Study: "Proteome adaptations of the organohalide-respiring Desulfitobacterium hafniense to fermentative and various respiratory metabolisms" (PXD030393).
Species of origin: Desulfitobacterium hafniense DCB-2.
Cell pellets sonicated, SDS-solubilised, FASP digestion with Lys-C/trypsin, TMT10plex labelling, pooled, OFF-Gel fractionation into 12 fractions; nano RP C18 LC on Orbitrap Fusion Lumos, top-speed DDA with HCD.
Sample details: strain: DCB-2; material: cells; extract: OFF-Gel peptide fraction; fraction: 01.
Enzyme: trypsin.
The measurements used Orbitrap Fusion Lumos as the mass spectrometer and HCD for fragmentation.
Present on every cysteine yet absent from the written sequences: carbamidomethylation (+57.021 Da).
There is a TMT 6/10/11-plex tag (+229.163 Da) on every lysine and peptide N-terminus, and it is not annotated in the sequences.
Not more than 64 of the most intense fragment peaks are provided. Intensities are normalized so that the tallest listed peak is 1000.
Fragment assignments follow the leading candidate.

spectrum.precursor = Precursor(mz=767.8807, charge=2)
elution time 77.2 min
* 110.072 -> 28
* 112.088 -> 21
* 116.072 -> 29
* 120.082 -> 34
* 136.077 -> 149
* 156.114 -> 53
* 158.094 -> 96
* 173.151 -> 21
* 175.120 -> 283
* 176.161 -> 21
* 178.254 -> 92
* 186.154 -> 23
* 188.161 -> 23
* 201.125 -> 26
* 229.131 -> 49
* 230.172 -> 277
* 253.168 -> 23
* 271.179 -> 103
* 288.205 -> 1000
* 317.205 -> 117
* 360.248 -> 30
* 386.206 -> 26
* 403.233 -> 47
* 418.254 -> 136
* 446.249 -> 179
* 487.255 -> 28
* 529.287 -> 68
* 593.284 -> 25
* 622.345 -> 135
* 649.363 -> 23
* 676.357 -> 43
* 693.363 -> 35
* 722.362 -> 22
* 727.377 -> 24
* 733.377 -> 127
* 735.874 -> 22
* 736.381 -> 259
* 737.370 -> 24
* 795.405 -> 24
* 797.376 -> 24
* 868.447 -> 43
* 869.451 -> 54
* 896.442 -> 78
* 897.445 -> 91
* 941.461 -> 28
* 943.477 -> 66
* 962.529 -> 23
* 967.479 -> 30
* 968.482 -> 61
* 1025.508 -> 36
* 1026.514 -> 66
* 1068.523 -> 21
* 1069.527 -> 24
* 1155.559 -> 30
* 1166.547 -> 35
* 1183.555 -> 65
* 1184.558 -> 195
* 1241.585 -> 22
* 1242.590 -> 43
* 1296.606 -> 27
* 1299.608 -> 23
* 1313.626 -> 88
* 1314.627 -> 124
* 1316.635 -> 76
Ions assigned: y1 +R at 175.12 | y2 +L at 288.21 | y3 +D at 403.23 | y7 at 795.41 | b1 +S at 317.21 | b2 +E at 446.25 | b3 +M[Oxidation] at 593.28 | b5 +FG at 797.38 | y1-NH3 at 158.09 | y2-NH3 at 271.18 | y3-NH3 at 386.21 | y4-NH3 at 487.26 | y9-CH4SO at 1025.51 | b3-CH4SO at 529.29 | b4-CH4SO at 676.36 | b5-CH4SO at 733.38 | b6-CH4SO at 896.44 | b7-CH4SO at 967.48 | b8-CH4SO at 1068.52 | b9-CH4SO at 1183.56 | a2 at 418.25 | imm. R-NH3 at 112.09 | imm. F at 120.08 | imm. Y at 136.08 | tag ion at 230.17 | b8-CH4SO+i at 1069.53
Possible peptides: {"SEM[Oxidation]FGYATDLR": "very high, 99%"}
PTMs: oxidation on M3
Formula: C64[13C]4H104N15[15N]O22S
Calculated mass: 1533.7336 Da
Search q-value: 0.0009
Protein: Elongation factor G (fusA, B8G1W3)
Protein positions: 648-658
Taxon: Desulfitobacterium hafniense
Residues the ladder does not order: Y6-T8